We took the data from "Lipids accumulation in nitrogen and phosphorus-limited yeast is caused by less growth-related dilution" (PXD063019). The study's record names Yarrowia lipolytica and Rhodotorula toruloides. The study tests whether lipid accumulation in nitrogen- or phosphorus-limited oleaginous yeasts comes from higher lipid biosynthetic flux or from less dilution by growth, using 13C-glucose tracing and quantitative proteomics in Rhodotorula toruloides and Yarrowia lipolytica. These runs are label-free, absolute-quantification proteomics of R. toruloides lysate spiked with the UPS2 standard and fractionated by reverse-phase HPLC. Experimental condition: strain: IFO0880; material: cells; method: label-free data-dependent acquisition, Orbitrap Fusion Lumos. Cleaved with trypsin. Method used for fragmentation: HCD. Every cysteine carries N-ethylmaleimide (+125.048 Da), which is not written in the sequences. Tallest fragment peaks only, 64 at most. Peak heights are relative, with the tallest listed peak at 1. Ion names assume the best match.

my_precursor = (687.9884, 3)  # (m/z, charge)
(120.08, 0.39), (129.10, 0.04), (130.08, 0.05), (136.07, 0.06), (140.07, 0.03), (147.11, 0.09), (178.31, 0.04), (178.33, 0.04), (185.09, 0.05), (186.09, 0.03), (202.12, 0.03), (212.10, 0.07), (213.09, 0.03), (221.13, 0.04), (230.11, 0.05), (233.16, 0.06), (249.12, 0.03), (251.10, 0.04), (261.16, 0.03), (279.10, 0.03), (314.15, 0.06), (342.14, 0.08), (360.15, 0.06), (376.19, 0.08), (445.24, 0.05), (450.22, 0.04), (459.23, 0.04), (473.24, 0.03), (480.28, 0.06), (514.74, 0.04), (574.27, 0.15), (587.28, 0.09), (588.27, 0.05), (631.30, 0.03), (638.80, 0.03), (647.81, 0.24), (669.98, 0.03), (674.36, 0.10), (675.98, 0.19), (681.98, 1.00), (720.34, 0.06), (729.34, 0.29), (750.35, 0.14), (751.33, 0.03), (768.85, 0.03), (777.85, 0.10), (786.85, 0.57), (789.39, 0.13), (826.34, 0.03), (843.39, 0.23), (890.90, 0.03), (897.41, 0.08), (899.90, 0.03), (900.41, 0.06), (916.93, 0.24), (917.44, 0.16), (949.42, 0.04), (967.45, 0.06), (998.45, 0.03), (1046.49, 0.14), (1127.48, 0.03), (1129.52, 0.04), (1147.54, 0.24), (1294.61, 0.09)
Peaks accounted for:
  120.08 immonium F
  129.10 y1-H2O+
  130.08 y1-NH3+
  136.07 immonium Y
  147.11 y1+
  202.12 a2+
  212.10 b2-H2O+
  213.09 b2-NH3+
  221.13 int(TF-CO)
  230.11 b2+
  233.16 int(FL-CO)
  249.12 int(TF)
  251.10 int(DY-CO)
  261.16 int(FL)
  279.10 int(DY)
  360.15 b3-NH3+
  376.19 int(FLD)
  450.22 y8-H2O++
  459.23 y8++
  473.24 b4-NH3+
  480.28 y4+
  514.74 y9-H2O++
  574.27 y10++
  587.28 b5-H2O+
  588.27 b5-NH3+
  638.80 y11-H2O++
  647.81 y11++
  674.36 y6+
  681.98 precursor-H2O+++
  720.34 y12-H2O++
  729.34 y12++
  750.35 b6-H2O+
  751.33 b6-NH3+
  777.85 y13-H2O++
  786.85 y13++
  789.39 y7+
  843.39 y14++
  897.41 b7-H2O+
  900.41 y8-NH3+
  916.93 y15++
  917.44 y8+
  949.42 b16-H2O++
  967.45 y16++
  998.45 b8-H2O+
  1046.49 y9+
  1129.52 y10-H2O+
  1147.54 y10+
  1294.61 y11+
Rank 1: QTFLDYFTEQN(+0.98)GHSFVK
Assignment confidence: almost certain, 99%
Modified residues: deamidation on N11
Molecular formula: C95H132N22O30
Explained intensity: 88%
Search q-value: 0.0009